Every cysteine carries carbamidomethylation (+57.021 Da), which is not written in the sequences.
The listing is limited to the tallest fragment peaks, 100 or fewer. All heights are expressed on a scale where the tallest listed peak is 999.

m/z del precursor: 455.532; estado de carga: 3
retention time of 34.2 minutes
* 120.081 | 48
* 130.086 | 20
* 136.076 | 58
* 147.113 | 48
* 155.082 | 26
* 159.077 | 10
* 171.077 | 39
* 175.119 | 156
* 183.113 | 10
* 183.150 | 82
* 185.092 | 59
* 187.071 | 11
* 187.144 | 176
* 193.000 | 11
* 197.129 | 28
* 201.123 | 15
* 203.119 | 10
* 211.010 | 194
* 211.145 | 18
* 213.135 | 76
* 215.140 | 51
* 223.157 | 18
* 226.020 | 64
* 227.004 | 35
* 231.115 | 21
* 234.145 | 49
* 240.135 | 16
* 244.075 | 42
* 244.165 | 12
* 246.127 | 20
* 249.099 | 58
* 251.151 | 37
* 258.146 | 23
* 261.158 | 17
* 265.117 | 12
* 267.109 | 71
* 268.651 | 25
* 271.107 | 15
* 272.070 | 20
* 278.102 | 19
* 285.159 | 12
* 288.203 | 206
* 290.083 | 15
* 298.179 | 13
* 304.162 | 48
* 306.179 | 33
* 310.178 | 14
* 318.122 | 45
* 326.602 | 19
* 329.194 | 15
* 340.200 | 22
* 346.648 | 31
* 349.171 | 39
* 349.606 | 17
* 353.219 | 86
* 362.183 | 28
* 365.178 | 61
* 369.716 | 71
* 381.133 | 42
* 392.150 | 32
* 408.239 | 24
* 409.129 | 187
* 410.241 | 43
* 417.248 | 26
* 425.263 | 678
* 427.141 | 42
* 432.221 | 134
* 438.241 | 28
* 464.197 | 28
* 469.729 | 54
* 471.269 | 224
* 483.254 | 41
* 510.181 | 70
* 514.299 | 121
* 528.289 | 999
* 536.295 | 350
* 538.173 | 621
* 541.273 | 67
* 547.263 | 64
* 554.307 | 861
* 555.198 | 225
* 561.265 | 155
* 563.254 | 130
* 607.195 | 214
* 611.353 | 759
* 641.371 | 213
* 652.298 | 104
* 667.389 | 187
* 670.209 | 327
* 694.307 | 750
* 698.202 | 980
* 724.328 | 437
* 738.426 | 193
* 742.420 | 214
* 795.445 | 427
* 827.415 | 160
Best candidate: (pyro)-QCHECIEHIR
Confidence in the match: secure, 99%
Mods: cyclisation to pyroglutamate on the N-terminus; Calculated mass: 1363.5761 Da; Backbone bonds with an ion: 8 of 9; Protein match: Probable serine carboxypeptidase CPVL (CPVL, Q9H3G5); Position in protein: 270-279; Measured neutral mass: 1363.574 Da; Order not fixed by the main ion series: Q1-C2
Explained peaks: 175.12 is y1+, 288.20 is y2+, 425.26 is y3+, 213.14 is y3++, 554.31 is y4+, 667.39 is y5+, 827.42 is y6+, 547.26 is y8++, 365.18 is y8+++, 272.07 is b2+, 409.13 is b3+, 538.17 is b4+, 698.20 is b5+, 349.61 is b5++, 408.24 is y3-NH3+, 536.30 is y4-H2O+, 268.65 is y4-H2O++, 469.73 is y7-H2O++, 244.08 is a2+, 381.13 is a3+, 510.18 is a4+, 670.21 is a5+, 427.14 is CHE internal

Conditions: The sample was obtained from Homo sapiens. Conditions of this sample: clinical group: ovarian cancer metastasis; extract: ECM enrichment, urea solubilization, trypsin digest. The digest was prepared with trypsin. The mass spectrometer used for acquisition was Q Exactive.